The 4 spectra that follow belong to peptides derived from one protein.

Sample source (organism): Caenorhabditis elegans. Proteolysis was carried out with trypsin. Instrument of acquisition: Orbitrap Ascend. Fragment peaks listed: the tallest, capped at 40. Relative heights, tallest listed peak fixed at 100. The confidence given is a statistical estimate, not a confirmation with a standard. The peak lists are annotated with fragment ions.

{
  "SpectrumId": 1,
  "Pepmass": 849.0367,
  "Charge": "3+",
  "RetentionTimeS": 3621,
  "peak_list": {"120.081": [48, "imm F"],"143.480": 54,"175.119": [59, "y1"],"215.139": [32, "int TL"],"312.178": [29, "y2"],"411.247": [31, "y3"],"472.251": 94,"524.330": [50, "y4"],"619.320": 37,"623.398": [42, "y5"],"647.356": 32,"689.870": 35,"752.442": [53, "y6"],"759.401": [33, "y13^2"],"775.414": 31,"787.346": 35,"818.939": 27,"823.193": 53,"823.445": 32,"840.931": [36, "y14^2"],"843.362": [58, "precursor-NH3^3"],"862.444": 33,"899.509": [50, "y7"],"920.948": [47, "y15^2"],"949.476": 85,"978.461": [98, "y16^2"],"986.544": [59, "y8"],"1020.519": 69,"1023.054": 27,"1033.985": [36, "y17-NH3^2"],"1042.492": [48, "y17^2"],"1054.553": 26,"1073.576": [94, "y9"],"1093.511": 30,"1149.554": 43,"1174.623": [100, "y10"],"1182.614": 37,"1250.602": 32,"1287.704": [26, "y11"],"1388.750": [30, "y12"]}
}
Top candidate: ADDC(cam)QDC(cam)YETLTSSFEVIVHR [99%]

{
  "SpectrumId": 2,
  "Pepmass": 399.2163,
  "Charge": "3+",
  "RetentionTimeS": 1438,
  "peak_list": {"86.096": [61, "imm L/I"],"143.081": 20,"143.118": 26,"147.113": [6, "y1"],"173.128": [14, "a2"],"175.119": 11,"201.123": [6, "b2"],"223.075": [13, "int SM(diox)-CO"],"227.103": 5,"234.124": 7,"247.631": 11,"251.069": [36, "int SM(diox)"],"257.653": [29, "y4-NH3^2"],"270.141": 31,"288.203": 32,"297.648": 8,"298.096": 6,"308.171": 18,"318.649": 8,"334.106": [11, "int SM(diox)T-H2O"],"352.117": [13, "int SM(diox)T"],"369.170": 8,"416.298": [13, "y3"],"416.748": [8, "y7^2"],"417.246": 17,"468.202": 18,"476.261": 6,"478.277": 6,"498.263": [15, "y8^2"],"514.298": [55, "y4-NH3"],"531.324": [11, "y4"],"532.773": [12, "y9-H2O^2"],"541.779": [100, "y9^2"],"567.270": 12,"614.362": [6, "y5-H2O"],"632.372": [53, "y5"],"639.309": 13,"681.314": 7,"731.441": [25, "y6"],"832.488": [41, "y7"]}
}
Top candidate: ISM(diox)TVTDRIK [90%]

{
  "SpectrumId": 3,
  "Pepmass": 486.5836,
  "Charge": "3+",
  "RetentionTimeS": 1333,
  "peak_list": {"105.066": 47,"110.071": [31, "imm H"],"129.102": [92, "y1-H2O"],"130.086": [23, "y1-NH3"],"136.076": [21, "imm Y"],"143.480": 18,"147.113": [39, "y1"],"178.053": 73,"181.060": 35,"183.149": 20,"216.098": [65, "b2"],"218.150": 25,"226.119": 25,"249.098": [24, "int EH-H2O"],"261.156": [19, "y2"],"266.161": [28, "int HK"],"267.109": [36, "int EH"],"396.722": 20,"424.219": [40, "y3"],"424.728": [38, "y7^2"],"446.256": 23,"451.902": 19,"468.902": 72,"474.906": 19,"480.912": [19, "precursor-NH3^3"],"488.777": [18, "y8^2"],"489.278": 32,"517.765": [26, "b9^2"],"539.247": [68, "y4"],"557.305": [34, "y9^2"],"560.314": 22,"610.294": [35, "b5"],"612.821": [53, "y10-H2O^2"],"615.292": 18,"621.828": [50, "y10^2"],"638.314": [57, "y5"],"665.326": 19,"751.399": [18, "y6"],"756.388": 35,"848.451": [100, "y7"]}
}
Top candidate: SQEHKPLVDYNK [99%]

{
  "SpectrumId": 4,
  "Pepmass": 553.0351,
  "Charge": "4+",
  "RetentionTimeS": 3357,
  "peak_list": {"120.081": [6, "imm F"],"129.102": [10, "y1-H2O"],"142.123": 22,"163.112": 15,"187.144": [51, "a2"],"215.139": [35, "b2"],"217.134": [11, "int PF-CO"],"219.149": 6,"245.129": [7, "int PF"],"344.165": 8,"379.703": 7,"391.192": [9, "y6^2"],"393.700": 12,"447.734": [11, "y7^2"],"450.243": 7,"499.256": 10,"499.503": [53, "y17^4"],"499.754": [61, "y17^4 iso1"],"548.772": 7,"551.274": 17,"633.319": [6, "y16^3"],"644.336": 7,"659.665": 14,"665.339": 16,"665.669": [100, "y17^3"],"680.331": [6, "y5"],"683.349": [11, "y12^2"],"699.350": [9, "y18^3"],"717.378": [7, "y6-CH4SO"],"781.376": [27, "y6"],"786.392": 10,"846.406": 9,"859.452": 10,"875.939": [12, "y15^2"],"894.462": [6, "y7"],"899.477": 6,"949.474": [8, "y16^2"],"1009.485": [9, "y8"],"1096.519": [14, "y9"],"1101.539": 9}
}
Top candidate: ITPFTFHGVISN(deam)ITEM(ox)KEK [99%]

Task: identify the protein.
Zinc finger protein sdc-3 (sdc-3, P34706).